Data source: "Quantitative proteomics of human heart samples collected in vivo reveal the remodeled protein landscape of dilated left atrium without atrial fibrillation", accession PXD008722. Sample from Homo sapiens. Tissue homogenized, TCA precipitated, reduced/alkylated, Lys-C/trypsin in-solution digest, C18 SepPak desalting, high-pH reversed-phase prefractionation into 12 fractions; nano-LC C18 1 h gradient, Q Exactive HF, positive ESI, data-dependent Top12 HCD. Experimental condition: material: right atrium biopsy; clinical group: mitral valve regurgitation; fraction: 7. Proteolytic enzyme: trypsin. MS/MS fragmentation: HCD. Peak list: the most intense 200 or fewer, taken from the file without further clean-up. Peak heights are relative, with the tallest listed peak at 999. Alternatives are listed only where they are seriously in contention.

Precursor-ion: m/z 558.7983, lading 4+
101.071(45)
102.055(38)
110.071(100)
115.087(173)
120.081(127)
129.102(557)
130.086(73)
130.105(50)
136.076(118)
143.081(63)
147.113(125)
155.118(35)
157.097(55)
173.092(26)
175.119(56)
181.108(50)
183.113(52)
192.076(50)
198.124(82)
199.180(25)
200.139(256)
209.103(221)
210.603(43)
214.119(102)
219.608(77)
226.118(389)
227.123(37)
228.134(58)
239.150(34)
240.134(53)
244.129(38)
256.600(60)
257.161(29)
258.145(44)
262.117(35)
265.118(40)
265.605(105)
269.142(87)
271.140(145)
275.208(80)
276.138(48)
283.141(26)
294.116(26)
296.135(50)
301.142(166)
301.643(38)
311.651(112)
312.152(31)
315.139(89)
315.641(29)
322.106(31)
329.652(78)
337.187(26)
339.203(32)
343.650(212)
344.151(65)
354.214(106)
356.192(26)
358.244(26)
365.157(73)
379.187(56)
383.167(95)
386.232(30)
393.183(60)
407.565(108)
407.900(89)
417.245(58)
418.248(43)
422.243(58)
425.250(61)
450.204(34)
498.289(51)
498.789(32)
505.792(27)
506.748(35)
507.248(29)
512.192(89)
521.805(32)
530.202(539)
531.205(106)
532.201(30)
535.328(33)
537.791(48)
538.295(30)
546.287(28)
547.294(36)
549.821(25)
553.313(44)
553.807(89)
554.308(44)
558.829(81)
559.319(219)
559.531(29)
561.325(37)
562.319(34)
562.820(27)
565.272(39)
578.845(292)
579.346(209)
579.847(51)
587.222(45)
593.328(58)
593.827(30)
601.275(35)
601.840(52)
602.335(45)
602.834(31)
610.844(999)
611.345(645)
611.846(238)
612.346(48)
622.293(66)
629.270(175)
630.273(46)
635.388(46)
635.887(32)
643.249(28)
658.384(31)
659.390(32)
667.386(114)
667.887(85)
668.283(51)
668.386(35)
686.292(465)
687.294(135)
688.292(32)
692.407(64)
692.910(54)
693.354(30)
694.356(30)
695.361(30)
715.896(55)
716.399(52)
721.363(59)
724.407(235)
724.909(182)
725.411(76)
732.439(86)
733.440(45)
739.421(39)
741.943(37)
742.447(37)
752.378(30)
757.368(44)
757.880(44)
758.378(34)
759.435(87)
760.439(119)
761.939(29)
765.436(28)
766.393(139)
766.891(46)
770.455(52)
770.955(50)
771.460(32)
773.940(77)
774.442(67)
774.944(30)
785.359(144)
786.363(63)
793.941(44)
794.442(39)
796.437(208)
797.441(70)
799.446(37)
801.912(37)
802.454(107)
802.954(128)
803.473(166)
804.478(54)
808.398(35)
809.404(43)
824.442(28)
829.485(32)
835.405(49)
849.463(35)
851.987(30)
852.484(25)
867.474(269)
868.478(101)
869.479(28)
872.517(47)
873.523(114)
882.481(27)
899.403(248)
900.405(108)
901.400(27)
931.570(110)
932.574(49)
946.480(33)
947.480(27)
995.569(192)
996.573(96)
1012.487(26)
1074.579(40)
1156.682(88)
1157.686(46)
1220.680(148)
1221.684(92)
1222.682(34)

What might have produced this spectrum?
AHSSM(ox)VGVNLPQKAGGFLM(ox)KK
Certainty: 99%

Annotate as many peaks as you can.
101.071,immonium Q
110.071,immonium H
120.081,immonium F
129.102,y(1)-H2O
130.086,y(1)-NH3
130.105,y(1)-H2O isotope
147.113,y(1)
157.097,internal-VG
181.108,a(2)
198.124,internal-PQ-CO
200.139,internal-KA
209.103,b(2)
214.119,internal-VN
226.118,internal-PQ
227.123,internal-PQ isotope
228.134,y(5) 3+
256.600,b(5)-H2O 2+
257.161,internal-QK
262.117,internal-GGF
265.605,b(5) 2+
271.140,internal-GVN
275.208,y(2)
276.138,internal-M(ox)K
296.135,b(3)
315.139,b(6) 2+
315.641,b(6) 2+ isotope
322.106,internal-SSM(ox)
339.203,internal-LPQ
343.650,b(7) 2+
344.151,b(7) 2+ isotope
354.214,internal-PQK
358.244,y(3)-CH4SO
365.157,b(4)-H2O
383.167,b(4)
393.183,b(8) 2+
407.565,y(11) 3+
407.900,y(11) 3+ isotope
422.243,y(3)
425.250,internal-PQKA
450.204,b(9) 2+
498.289,y(9) 2+
498.789,y(9) 2+ isotope
506.748,b(10) 2+
507.248,b(10) 2+ isotope
512.192,b(5)-H2O
530.202,b(5)
531.205,b(5) isotope
535.328,y(4)
553.807,y(10)-NH3 2+
554.308,y(10)-NH3 2+ isotope
562.319,y(10) 2+
562.820,y(10) 2+ isotope
565.272,b(6)-CH4SO
578.845,y(11)-CH4SO 2+
579.346,y(11)-CH4SO 2+ isotope
579.847,y(11)-CH4SO 2+ 2nd isotope
601.275,a(6)
610.844,y(11) 2+
611.345,y(11) 2+ isotope
611.846,y(11) 2+ 2nd isotope
612.346,y(11) 2+ 3rd isotope
622.293,b(7)-CH4SO
629.270,b(6)
630.273,b(6) isotope
635.388,y(12)-CH4SO 2+
635.887,y(12)-CH4SO 2+ isotope
667.386,y(12) 2+
667.887,y(12) 2+ isotope
668.283,b(7)-H2O
668.386,y(12) 2+ 2nd isotope
686.292,b(7)
687.294,b(7) isotope
688.292,b(7) 2nd isotope
692.407,y(13)-CH4SO 2+
692.910,y(13)-CH4SO 2+ isotope
715.896,y(13)-NH3 2+
716.399,y(13)-NH3 2+ isotope
721.363,b(8)-CH4SO
724.407,y(13) 2+
724.909,y(13) 2+ isotope
725.411,y(13) 2+ 2nd isotope
732.439,y(7)-CH4SO
733.440,y(7)-CH4SO isotope
739.421,y(6)
741.943,y(14)-CH4SO 2+
742.447,y(14)-CH4SO 2+ isotope
757.368,a(8)
758.378,a(8) isotope
765.436,y(14)-NH3 2+
770.455,y(15)-CH4SO 2+
770.955,y(15)-CH4SO 2+ isotope
771.460,y(15)-CH4SO 2+ 2nd isotope
773.940,y(14) 2+
774.442,y(14) 2+ isotope
774.944,y(14) 2+ 2nd isotope
785.359,b(8)
786.363,b(8) isotope
793.941,y(15)-NH3 2+
794.442,y(15)-NH3 2+ isotope
796.437,y(7)
797.441,y(7) isotope
802.454,y(15) 2+
802.954,y(15) 2+ isotope
803.473,y(8)-CH4SO
804.478,y(8)-CH4SO isotope
835.405,b(9)-CH4SO
851.987,y(16) 2+
852.484,y(16) 2+ isotope
867.474,y(8)
868.478,y(8) isotope
869.479,y(8) 2nd isotope
899.403,b(9)
900.405,b(9) isotope
931.570,y(9)-CH4SO
932.574,y(9)-CH4SO isotope
995.569,y(9)
996.573,y(9) isotope
1012.487,b(10)
1156.682,y(11)-CH4SO
1157.686,y(11)-CH4SO isotope
1220.680,y(11)
1221.684,y(11) isotope
1222.682,y(11) 2nd isotope
Probably co-isolated: AATSRYTLNFEAAQK/3 at m/z 557.62, with b(2) 143.081, b(3) 244.129, y(4) 417.245, y(5) 546.287, y(6) 693.354